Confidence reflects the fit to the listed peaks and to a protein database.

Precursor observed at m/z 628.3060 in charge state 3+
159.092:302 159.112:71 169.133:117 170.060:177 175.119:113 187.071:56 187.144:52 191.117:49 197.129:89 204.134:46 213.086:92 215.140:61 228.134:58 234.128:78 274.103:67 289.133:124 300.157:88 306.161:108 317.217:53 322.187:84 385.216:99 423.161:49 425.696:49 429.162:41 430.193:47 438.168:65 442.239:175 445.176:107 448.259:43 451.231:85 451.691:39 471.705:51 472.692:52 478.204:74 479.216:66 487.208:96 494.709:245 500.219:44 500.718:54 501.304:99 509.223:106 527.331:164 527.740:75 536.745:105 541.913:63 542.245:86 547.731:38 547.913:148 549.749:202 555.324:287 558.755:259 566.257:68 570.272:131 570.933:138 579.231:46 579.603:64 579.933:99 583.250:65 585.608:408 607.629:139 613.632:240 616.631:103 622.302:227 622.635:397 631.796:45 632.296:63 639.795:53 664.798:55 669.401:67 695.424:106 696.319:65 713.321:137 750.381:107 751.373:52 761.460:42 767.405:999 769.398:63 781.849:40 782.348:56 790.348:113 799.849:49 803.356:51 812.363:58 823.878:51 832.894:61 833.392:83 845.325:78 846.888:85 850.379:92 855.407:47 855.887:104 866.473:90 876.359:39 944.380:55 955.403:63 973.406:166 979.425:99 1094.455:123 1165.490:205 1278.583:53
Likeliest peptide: RVEGLPDVPTFGEMGLK, carrying a calcium ion in place of two protons (+37.947 Da) at an undetermined site
Confidence in the match: very likely
Alternatives: none in contention
Species: Cupriavidus metallidurans
Precursor neutral mass: 1881.896 Da
Marked peaks: 159.112 (y3++) | 300.157 (int. EGL) | 317.217 (y3) | 385.216 (b3) | 442.239 (b4) | 448.259 (y4) | 451.691 (y8-H2O++) | 500.219 (y9-H2O++) | 500.718 (y9-H2O++ isotope) | 509.223 (y9++) | 527.331 (a5) | 549.749 (y10-H2O++) | 555.324 (b5) | 558.755 (y10++) | 622.302 (precursor-H2O+++) | 622.635 (precursor-NH3+++) | 664.798 (y12++) | 750.381 (b7-NH3) | 767.405 (b7) | 803.356 (b15-H2O++) | 812.363 (b15++) | 866.473 (b8)

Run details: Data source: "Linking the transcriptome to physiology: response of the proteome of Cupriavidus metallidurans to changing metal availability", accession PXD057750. The analysed material came from Cupriavidus metallidurans CH34. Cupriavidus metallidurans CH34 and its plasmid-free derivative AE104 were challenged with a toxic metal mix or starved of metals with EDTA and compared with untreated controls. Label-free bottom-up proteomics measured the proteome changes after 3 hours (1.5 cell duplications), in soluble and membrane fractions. Peptides were produced with trypsin as the protease. Tandem mass spectra were obtained on Orbitrap Exploris 480 by means of HCD fragmentation.